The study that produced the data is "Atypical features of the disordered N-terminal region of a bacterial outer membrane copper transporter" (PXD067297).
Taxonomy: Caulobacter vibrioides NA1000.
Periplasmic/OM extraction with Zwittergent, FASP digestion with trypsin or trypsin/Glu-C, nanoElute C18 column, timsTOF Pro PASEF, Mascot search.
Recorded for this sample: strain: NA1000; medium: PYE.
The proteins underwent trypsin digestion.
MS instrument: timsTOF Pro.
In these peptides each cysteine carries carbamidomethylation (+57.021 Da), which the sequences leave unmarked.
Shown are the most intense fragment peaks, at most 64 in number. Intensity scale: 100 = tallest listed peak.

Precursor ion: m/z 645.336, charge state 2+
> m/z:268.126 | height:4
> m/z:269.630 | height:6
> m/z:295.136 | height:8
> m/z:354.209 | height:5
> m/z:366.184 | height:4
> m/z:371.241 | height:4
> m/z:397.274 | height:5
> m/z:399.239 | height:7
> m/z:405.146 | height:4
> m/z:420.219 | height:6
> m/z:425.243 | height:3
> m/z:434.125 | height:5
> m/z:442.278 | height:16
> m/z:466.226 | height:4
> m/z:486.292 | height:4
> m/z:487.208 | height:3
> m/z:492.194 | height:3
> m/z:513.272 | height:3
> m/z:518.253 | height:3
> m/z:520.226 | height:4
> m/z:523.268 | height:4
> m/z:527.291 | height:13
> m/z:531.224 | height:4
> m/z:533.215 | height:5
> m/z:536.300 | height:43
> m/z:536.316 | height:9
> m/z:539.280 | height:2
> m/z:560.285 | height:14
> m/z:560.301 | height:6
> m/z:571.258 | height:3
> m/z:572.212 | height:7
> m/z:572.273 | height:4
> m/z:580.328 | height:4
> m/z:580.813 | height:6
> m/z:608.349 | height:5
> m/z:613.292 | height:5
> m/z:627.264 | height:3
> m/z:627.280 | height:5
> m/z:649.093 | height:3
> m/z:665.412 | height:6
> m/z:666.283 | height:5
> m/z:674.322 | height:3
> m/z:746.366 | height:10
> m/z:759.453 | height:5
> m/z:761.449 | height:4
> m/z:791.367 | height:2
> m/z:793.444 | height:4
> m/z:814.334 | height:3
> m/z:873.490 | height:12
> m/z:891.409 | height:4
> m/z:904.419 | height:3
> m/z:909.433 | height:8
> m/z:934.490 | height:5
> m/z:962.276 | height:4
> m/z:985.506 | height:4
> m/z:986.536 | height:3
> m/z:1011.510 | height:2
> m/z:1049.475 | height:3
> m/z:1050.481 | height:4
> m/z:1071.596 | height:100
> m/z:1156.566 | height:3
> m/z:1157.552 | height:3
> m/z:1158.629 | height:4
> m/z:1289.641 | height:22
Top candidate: MSPTNIGFAPVR
Match probability: 0.99
Chemical formula: C57H92N16O16S
Calculated monoisotopic mass: 1288.6598 Da
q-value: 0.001
Cleavage: one end was not made by the enzyme
Residues the ladder does not order: P3-T4, I6-F8, P10-R12
Annotated peaks:
> m/z:268.126 | height:4 | annotation:unassigned
> m/z:269.630 | height:6 | annotation:unassigned
> m/z:295.136 | height:8 | annotation:unassigned
> m/z:354.209 | height:5 | annotation:unassigned
> m/z:366.184 | height:4 | annotation:unassigned
> m/z:371.241 | height:4 | annotation:y3
> m/z:397.274 | height:5 | annotation:unassigned
> m/z:399.239 | height:7 | annotation:unassigned
> m/z:405.146 | height:4 | annotation:unassigned
> m/z:420.219 | height:6 | annotation:unassigned
> m/z:425.243 | height:3 | annotation:unassigned
> m/z:434.125 | height:5 | annotation:unassigned
> m/z:442.278 | height:16 | annotation:y4
> m/z:466.226 | height:4 | annotation:unassigned
> m/z:486.292 | height:4 | annotation:unassigned
> m/z:487.208 | height:3 | annotation:unassigned
> m/z:492.194 | height:3 | annotation:unassigned
> m/z:513.272 | height:3 | annotation:unassigned
> m/z:518.253 | height:3 | annotation:unassigned
> m/z:520.226 | height:4 | annotation:unassigned
> m/z:523.268 | height:4 | annotation:unassigned
> m/z:527.291 | height:13 | annotation:y10-H2O++
> m/z:531.224 | height:4 | annotation:b5
> m/z:533.215 | height:5 | annotation:unassigned
> m/z:536.300 | height:43 | annotation:y10++
> m/z:536.316 | height:9 | annotation:unassigned
> m/z:539.280 | height:2 | annotation:unassigned
> m/z:560.285 | height:14 | annotation:unassigned
> m/z:560.301 | height:6 | annotation:unassigned
> m/z:571.258 | height:3 | annotation:unassigned
> m/z:572.212 | height:7 | annotation:unassigned
> m/z:572.273 | height:4 | annotation:unassigned
> m/z:580.328 | height:4 | annotation:unassigned
> m/z:580.813 | height:6 | annotation:unassigned
> m/z:608.349 | height:5 | annotation:unassigned
> m/z:613.292 | height:5 | annotation:unassigned
> m/z:627.264 | height:3 | annotation:unassigned
> m/z:627.280 | height:5 | annotation:b6-NH3
> m/z:649.093 | height:3 | annotation:unassigned
> m/z:665.412 | height:6 | annotation:unassigned
> m/z:666.283 | height:5 | annotation:unassigned
> m/z:674.322 | height:3 | annotation:unassigned
> m/z:746.366 | height:10 | annotation:unassigned
> m/z:759.453 | height:5 | annotation:y7
> m/z:761.449 | height:4 | annotation:unassigned
> m/z:791.367 | height:2 | annotation:unassigned
> m/z:793.444 | height:4 | annotation:unassigned
> m/z:814.334 | height:3 | annotation:unassigned
> m/z:873.490 | height:12 | annotation:y8
> m/z:891.409 | height:4 | annotation:unassigned
> m/z:904.419 | height:3 | annotation:unassigned
> m/z:909.433 | height:8 | annotation:unassigned
> m/z:934.490 | height:5 | annotation:unassigned
> m/z:962.276 | height:4 | annotation:unassigned
> m/z:985.506 | height:4 | annotation:unassigned
> m/z:986.536 | height:3 | annotation:unassigned
> m/z:1011.510 | height:2 | annotation:unassigned
> m/z:1049.475 | height:3 | annotation:unassigned
> m/z:1050.481 | height:4 | annotation:unassigned
> m/z:1071.596 | height:100 | annotation:y10
> m/z:1156.566 | height:3 | annotation:unassigned
> m/z:1157.552 | height:3 | annotation:unassigned
> m/z:1158.629 | height:4 | annotation:y11
> m/z:1289.641 | height:22 | annotation:unassigned